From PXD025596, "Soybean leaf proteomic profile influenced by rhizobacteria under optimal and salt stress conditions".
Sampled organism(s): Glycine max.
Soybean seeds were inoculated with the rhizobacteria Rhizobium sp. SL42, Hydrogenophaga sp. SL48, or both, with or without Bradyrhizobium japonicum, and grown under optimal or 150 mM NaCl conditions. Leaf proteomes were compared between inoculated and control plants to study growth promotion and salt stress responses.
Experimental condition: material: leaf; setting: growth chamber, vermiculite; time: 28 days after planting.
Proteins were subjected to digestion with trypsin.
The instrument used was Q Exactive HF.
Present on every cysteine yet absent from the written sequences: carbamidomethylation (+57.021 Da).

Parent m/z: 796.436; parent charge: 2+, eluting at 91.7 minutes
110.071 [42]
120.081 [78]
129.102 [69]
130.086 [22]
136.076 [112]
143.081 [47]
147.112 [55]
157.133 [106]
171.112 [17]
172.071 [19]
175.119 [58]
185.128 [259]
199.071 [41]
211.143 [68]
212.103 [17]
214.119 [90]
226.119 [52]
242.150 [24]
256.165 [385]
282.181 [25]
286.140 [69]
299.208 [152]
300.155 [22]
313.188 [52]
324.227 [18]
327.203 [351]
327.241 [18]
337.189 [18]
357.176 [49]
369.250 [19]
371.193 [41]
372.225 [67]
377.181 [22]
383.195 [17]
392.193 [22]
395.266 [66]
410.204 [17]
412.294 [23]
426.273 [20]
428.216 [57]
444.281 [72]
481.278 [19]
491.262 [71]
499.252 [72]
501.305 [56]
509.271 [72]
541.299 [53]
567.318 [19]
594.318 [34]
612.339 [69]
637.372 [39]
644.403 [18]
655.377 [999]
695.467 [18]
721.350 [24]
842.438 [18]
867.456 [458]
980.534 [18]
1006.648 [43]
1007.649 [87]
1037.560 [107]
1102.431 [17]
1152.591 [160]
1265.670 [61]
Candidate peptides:
1. LAAAIDGLPDPGGPTVK (prob. 0.99)
Mods: none
Matched intensity: 77%
Bond coverage: 11 of 16
Residues whose order the peaks leave open: L1-A2, P9-D10, P11-G12, P14-V16
Peak assignments: 147.112 [y1], 444.281 [y4], 501.305 [y5], 655.377 [y7], 867.456 [y9], 980.534 [y10], 1037.560 [y11], 1152.591 [y12], 1265.670 [y13], 185.128 [b2], 256.165 [b3], 327.203 [b4], 612.339 [b7], 129.102 [y1-H2O], 130.086 [y1-NH3], 426.273 [y4-H2O], 541.299 [y6-NH3], 637.372 [y7-H2O], 594.318 [b7-H2O], 157.133 [a2], 299.208 [a4], 143.081 [internal AA], 171.112 [internal GL], 211.143 [internal LP], 212.103 [internal PGG], 214.119 [internal AAA], 286.140 [internal IDG], 300.155 [internal AID], 357.176 [internal AIDG], 371.193 [internal AAID], 383.195 [internal DGLP], 410.204 [internal PGGPT], 509.271 [internal PGGPTV]